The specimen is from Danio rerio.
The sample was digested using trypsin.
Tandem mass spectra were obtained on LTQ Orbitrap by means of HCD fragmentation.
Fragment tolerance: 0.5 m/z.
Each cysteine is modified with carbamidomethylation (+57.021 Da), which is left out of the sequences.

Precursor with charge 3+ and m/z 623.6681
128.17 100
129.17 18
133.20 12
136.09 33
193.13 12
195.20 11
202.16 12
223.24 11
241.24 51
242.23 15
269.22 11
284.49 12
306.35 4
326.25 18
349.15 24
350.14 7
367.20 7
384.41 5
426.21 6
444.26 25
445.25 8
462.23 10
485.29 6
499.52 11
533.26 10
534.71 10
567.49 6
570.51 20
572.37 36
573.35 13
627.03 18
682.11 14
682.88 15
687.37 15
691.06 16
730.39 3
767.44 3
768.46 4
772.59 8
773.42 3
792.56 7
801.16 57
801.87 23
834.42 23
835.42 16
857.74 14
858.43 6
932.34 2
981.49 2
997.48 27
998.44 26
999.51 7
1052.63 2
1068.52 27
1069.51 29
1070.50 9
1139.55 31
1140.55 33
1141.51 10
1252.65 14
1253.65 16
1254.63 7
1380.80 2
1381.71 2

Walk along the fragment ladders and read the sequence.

A neutral mass of 1867.982 Da follows from the precursor at m/z 623.6681 with charge 3+.

y ions in order from the C-terminus, measured from water plus a proton (19.018):
y 444.26: +425.24 = a gap of unknown composition
y 572.37: +128.11 = K/Q
y 687.37: +115.00 = D
y 834.42: +147.05 = F
y 997.48: +163.06 = Y
y 1068.52: +71.04 = A
y 1139.55: +71.03 = A
y 1252.65: +113.10 = L/I
y 1380.80: +128.15 = K/Q
Last y ion to MH+: 488.19 = a gap of unknown composition

From a start of one proton (1.007), the b ions read from the N-terminal end:
b2 269.22: +268.21 = a gap that fits H + M (order open)
b3 326.25: +57.03 = G
b 730.39: +404.14 = a gap of unknown composition

Between the cleavages of b 326.25 and y 1380.80, by the precursor mass: 162.95 = Y

Partial sequence: <268.21>GY(K/Q)LAAYFD(K/Q)<425.24>. Mass does not tell L from I, so L stands for either.

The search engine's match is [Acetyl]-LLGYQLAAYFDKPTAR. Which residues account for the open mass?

Gap 268.21 -> [Acetyl]-LL (268.179)
Gap 425.24 -> PTAR (425.239)
The whole peptide comes to 1867.983 Da, against 1867.982 measured.

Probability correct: 85%
Annotated peaks: 128.17 -> a1, 136.09 -> imm. Y, 241.24 -> a2, 269.22 -> b2, 326.25 -> b3, 426.21 -> y4-18, 444.26 -> y4, 445.25 -> y4 isotope, 499.52 -> y8(2+), 534.71 -> y9(2+), 570.51 -> y10(2+), 572.37 -> y5, 573.35 -> y5 isotope, 627.03 -> y11(2+), 687.37 -> y6, 691.06 -> y12(2+), 730.39 -> b6, 772.59 -> y13(2+), 801.16 -> y14(2+), 834.42 -> y7, 835.42 -> y7 isotope, 857.74 -> y15(2+), 997.48 -> y8, 1068.52 -> y9, 1139.55 -> y10, 1252.65 -> y11, 1380.80 -> y12, 1381.71 -> y12 isotope